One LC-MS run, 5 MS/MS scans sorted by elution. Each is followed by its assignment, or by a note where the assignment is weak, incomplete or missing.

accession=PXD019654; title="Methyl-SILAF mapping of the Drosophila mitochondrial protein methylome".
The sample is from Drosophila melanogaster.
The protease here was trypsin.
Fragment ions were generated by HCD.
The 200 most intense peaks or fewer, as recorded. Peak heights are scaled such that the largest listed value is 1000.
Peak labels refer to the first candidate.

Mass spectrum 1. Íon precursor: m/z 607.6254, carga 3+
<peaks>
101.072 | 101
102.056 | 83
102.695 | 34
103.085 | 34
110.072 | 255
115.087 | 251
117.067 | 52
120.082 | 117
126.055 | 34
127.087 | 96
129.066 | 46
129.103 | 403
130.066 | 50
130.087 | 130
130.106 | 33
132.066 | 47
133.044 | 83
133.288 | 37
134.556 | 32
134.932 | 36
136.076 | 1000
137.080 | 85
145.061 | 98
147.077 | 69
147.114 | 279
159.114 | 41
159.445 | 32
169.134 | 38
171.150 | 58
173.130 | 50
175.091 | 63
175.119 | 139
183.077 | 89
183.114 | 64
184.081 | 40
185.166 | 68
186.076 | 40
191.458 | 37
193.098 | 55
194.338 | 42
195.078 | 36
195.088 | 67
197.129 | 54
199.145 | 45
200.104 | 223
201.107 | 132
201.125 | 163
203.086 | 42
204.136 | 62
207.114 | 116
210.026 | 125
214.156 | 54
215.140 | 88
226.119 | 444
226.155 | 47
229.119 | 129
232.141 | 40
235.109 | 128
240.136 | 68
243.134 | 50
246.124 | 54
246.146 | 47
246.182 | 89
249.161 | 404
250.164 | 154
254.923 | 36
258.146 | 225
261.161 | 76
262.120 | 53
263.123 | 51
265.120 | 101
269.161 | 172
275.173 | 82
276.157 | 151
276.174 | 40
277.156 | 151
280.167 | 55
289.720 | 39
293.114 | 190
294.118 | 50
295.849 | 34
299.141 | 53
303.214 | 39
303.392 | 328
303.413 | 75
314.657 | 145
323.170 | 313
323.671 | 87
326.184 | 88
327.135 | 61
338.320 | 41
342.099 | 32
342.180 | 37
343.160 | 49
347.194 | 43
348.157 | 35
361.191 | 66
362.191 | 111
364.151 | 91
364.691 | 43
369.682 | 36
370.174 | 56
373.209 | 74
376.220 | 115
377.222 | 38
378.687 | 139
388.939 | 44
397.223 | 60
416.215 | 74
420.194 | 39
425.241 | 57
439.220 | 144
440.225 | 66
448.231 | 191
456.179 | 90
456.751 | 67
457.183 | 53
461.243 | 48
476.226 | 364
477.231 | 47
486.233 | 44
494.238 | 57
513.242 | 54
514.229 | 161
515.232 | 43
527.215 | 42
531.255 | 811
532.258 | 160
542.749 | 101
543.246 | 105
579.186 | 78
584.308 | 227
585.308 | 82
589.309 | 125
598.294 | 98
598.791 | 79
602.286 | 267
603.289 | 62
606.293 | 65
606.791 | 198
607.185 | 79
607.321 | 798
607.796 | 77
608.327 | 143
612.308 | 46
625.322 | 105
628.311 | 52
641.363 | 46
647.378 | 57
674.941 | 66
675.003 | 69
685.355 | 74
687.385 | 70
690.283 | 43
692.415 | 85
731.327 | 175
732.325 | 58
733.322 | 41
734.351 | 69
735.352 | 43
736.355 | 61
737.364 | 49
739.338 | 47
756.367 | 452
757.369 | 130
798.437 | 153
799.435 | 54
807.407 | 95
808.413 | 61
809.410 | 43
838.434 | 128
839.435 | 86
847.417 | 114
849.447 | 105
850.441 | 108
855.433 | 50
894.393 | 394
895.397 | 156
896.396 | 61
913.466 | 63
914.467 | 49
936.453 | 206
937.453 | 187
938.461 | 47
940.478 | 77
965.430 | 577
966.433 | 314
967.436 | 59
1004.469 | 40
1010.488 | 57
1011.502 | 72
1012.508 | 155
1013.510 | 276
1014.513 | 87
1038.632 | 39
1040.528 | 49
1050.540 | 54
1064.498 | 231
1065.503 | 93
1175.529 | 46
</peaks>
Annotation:
101.072: imm(Q)
102.056: imm(E)
117.067: a2
129.103: y1-H2O
130.087: y1-NH3
130.106: y1-H2O isotope
136.076: imm(Y)
137.080: imm(Y) isotope
145.061: b2
147.114: y1
200.104: b5-H2O++
258.146: y2-H2O
276.157: y2
314.657: b7++
342.180: b4-H2O
343.160: b4-NH3
364.151: AYE internal
369.682: b8-H2O++
370.174: b8-NH3++
378.687: b8++
397.223: KGNP internal
439.220: y3
440.225: y3 isotope
456.179: YEY internal
457.183: YEY internal isotope
513.242: b6-H2O
514.229: b6-NH3
515.232: b6-NH3 isotope
527.215: AYEY internal
531.255: b6
532.258: b6 isotope
602.286: y4
603.289: y4 isotope
628.311: b7
731.327: y5
732.325: y5 isotope
733.322: y5 2nd isotope
739.338: b8-NH3
756.367: b8
757.369: b8 isotope
855.433: b9
894.393: y6
895.397: y6 isotope
896.396: y6 2nd isotope
965.430: y7
966.433: y7 isotope
967.436: y7 2nd isotope
1064.498: y8
1065.503: y8 isotope
1175.529: y9-NH3
Sequence: SGSKGNPQVAYEYYEK at M+1
Conf.: almost certain, 99%
Other candidates: none in contention

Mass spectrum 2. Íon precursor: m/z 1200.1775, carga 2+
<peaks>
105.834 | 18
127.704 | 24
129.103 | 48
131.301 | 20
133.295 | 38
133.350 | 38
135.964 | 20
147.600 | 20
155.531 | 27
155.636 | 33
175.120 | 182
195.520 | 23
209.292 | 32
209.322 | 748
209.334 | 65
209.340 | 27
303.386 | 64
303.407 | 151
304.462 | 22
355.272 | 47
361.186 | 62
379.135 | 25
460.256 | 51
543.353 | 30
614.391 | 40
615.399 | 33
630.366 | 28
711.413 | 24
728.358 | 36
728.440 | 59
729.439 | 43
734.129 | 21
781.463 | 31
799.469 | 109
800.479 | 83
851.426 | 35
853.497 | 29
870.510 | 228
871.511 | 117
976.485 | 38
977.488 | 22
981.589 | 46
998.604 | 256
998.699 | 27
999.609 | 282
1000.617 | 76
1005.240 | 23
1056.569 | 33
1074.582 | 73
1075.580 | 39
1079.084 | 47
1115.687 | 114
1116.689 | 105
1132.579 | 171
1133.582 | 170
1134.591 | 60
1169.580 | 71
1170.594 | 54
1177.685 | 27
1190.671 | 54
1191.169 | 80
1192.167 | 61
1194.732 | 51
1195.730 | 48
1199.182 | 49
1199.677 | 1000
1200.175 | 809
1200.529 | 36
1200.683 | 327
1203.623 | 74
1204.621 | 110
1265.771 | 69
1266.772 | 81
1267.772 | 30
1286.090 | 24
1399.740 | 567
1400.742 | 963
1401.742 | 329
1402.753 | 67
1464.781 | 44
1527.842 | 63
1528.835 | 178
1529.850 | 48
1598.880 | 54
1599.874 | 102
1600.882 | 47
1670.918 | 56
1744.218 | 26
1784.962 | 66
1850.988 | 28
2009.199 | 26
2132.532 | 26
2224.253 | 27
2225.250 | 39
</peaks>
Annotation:
175.120: y1
355.272: b3
361.186: y3
460.256: y4
543.353: b5
614.391: b6
615.399: b6 isotope
630.366: y6
711.413: b7-NH3
728.440: b7
729.439: b7 isotope
781.463: b8-H2O
799.469: b8
800.479: b8 isotope
853.497: b9-NH3
870.510: b9
871.511: b9 isotope
981.589: b10-NH3
998.604: b10
999.609: b10 isotope
1000.617: b10 2nd isotope
1132.579: y10
1133.582: y10 isotope
1134.591: y10 2nd isotope
1190.671: prec-NH3++
1191.169: prec-NH3++ isotope
1194.732: b12
1195.730: b12 isotope
1199.182: prec++
1199.677: prec++ isotope
1200.175: prec++ 2nd isotope
1200.683: prec++ 3rd isotope
1203.623: y11
1204.621: y11 isotope
1265.771: b13
1266.772: b13 isotope
1267.772: b13 2nd isotope
1399.740: y13
1400.742: y13 isotope
1401.742: y13 2nd isotope
1402.753: y13 3rd isotope
1527.842: y14
1528.835: y14 isotope
1529.850: y14 2nd isotope
1598.880: y15
1599.874: y15 isotope
1600.882: y15 2nd isotope
Sequence: KLISTANAAKPVAPYNQAVVADR at M+2
Conf.: almost certain, 99%
Other candidates: none in contention

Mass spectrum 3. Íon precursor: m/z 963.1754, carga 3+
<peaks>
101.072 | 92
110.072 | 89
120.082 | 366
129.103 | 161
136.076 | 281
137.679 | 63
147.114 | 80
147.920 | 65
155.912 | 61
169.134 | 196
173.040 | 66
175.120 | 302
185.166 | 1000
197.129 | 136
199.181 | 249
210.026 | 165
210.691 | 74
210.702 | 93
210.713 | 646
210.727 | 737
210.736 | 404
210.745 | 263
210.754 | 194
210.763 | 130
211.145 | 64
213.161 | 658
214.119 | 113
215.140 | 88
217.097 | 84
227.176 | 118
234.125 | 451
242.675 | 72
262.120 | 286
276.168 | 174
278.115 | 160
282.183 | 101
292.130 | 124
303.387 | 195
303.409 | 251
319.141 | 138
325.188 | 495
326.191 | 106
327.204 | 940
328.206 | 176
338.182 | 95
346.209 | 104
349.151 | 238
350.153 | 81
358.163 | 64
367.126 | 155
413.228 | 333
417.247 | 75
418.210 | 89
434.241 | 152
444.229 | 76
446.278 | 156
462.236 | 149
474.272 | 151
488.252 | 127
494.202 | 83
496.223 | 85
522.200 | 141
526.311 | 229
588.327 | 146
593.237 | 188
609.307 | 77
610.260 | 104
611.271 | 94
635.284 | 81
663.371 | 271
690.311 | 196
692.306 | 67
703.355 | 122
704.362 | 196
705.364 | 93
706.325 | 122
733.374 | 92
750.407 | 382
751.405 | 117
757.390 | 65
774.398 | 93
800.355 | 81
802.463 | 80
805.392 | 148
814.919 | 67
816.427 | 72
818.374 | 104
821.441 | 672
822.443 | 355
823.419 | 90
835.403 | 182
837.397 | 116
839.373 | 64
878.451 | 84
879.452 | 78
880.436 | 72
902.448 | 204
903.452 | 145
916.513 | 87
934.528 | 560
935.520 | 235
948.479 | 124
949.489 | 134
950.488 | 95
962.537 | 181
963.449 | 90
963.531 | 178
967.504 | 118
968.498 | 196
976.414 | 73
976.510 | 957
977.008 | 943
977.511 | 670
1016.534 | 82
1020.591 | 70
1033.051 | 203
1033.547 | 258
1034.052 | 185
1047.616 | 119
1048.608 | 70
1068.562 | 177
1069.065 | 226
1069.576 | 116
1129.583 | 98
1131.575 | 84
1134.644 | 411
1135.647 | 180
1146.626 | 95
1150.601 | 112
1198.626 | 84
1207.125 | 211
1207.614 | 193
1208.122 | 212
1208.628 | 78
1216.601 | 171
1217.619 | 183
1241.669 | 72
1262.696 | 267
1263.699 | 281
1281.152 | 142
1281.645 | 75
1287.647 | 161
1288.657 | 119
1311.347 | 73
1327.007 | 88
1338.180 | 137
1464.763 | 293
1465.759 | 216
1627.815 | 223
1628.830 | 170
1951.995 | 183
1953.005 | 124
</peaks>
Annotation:
101.072: imm(Q)
110.072: imm(H)
120.082: imm(F)
136.076: imm(Y)
169.134: PV-CO internal
175.120: y1
185.166: a2
197.129: PV internal
199.181: II-CO internal
211.145: LP internal
213.161: b2
214.119: VN internal
227.176: II internal
234.125: NF-CO internal
262.120: NF internal
276.168: y2
278.115: GGY internal
282.183: ALP internal
292.130: QY internal
319.141: NFG internal
325.188: PVQ internal
326.191: PVQ internal isotope
327.204: b3
328.206: b3 isotope
338.182: SHL internal
349.151: GGYA internal
350.153: GGYA internal isotope
413.228: y3
418.210: VNFG internal
446.278: a4
474.272: b4
488.252: PVQY internal
526.311: y4
663.371: y5
690.311: PVQYSD internal
733.374: b7-H2O
750.407: y6
751.405: y6 isotope
805.392: b8-NH3
821.441: y7
822.443: y7 isotope
878.451: y15++
916.513: y8-H2O
934.528: y8
967.504: y17-H2O++
976.510: y17++
977.008: y17++ isotope
977.511: y17++ 2nd isotope
1033.051: y18++
1033.547: y18++ isotope
1034.052: y18++ 2nd isotope
1047.616: y9
1068.562: y19++
1069.065: y19++ isotope
1134.644: y10
1135.647: y10 isotope
1207.125: y22++
1241.669: b12-H2O
1262.696: y11
1263.699: y11 isotope
1464.763: y13
1465.759: y13 isotope
1627.815: y14
1628.830: y14 isotope
1951.995: y17
1953.005: y17 isotope
Sequence: IVNFGGYALPVQYSDQSIIASHLHTR at M+1
Conf.: almost certain, 99%
Other candidates: none in contention

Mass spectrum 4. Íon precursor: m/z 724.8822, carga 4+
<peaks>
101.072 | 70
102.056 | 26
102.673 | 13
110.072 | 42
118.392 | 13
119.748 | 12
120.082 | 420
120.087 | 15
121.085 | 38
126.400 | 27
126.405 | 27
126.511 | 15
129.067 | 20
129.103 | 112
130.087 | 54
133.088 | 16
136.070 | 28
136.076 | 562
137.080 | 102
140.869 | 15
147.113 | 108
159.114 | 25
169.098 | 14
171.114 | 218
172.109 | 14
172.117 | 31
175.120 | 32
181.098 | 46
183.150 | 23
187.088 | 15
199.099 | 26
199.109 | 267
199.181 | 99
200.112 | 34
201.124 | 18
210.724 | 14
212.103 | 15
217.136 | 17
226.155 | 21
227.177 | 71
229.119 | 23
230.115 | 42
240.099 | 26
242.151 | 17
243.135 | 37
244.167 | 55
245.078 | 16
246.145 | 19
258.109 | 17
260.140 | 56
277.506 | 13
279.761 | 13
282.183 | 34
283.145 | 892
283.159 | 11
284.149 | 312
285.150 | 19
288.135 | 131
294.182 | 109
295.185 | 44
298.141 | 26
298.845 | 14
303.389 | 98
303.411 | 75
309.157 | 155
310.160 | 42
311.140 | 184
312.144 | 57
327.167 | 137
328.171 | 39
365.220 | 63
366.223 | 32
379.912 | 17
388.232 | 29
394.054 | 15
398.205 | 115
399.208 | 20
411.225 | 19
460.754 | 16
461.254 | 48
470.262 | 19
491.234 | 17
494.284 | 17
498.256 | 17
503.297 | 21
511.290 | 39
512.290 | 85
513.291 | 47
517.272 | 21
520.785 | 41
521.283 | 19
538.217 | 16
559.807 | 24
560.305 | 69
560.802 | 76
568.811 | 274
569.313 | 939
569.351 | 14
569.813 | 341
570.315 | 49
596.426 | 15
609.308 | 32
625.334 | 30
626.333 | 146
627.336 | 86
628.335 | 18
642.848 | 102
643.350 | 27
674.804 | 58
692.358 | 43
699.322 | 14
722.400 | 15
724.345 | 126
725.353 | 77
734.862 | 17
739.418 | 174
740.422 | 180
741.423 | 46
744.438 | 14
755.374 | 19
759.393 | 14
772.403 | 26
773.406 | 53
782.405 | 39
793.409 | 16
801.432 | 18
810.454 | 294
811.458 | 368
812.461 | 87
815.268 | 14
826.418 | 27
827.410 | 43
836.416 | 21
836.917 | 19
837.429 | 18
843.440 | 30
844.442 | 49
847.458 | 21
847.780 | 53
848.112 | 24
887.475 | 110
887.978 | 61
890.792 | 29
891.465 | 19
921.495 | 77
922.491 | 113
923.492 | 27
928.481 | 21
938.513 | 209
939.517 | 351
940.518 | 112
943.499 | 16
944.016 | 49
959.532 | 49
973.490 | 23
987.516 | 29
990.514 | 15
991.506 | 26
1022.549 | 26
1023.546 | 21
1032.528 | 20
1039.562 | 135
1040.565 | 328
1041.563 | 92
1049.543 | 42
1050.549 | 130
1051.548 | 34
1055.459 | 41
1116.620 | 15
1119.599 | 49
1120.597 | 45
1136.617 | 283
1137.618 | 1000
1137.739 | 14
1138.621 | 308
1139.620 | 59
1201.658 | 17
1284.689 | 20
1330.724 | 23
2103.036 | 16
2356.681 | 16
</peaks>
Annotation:
101.072: imm(Q)
102.056: imm(E)
129.103: y1-H2O
130.087: y1-NH3
147.113: y1
199.181: a2
227.177: b2
503.297: y4
559.807: b10-H2O++
560.305: b10-NH3++
560.802: b10-NH3++ isotope
568.811: b10++
626.333: b11++
722.400: y12++
740.422: b6
741.423: b6 isotope
744.438: y6
847.780: y22+++
848.112: y22+++ isotope
890.792: y23+++
928.481: y24+++
959.532: y8
1119.599: b10-NH3
1120.597: b10-NH3 isotope
1136.617: b10
1201.658: y10
1330.724: y11
Sequence: ILEPMRLPEGDTTLQ(deam)EISQQLAERK
Conf.: less likely, 30%
Other candidates: ILEPMRLPEGDTTLQEISQQLAERK at M+1 [less likely, 20%]
Either deamidation, or the instrument picked a heavier isotope.

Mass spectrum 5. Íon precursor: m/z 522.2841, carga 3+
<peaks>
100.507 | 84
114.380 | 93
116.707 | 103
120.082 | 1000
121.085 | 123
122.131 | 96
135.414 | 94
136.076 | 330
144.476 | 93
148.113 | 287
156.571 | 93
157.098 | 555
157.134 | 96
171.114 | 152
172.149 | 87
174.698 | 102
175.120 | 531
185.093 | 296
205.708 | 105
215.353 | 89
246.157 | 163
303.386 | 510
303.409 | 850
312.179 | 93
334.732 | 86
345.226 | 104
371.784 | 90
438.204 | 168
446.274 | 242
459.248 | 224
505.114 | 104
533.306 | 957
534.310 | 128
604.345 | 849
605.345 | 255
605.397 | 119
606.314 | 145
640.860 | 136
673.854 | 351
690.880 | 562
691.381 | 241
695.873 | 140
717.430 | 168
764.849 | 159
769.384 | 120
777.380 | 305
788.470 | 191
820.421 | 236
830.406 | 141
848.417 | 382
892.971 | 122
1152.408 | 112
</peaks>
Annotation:
157.098: a2
171.114: VA internal
175.120: y1
185.093: b2
246.157: y2
345.226: y3
446.274: y4
533.306: y5
534.310: y5 isotope
604.345: y6
605.345: y6 isotope
690.880: y13++
691.381: y13++ isotope
717.430: y7
777.380: b7
788.470: y8
820.421: a8
830.406: b8-H2O
848.417: b8
Sequence: SPTDLLQALASTVAR + a sodium ion in place of a proton (+21.982 Da) (site open)
Conf.: highly likely, 90%
Other candidates: none in contention